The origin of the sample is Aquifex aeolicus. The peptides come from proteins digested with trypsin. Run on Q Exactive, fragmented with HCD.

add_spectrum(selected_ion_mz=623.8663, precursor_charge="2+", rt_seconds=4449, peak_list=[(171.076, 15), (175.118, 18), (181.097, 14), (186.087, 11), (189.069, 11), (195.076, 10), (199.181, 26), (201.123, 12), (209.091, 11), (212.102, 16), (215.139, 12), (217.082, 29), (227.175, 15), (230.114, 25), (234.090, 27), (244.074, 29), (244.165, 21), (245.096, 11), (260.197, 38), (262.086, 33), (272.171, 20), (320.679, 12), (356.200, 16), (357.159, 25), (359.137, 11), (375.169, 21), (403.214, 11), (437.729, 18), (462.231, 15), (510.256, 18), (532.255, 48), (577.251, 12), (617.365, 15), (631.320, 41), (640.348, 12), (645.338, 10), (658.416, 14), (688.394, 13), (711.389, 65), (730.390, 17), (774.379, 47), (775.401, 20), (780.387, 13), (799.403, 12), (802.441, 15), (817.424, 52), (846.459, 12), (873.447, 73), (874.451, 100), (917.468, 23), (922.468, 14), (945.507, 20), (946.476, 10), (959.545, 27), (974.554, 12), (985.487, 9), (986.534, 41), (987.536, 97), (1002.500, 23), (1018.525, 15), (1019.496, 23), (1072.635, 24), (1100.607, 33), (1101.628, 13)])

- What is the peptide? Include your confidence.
  RAQNVAAYLIK
Confidence in the match: 0.95

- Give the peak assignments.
  y2 = 260.20, b6²⁺ = 320.68, b3 = 356.20, b8²⁺ = 437.73, b6 = 640.35, b7 = 711.39, a8 = 846.46, b8 = 874.45, a9 = 959.55, b9 = 987.54, b10 = 1100.61
Likely interfering peptide: C[+57.0215]TIVEIC[+57.0215]QPK, charge 2, m/z 624.31; its peaks: y2 = 244.17, b2 = 262.09, b3 = 375.17, y4 = 532.26, y5 = 645.34, y6 = 774.38, y7 = 873.45, y8 = 986.53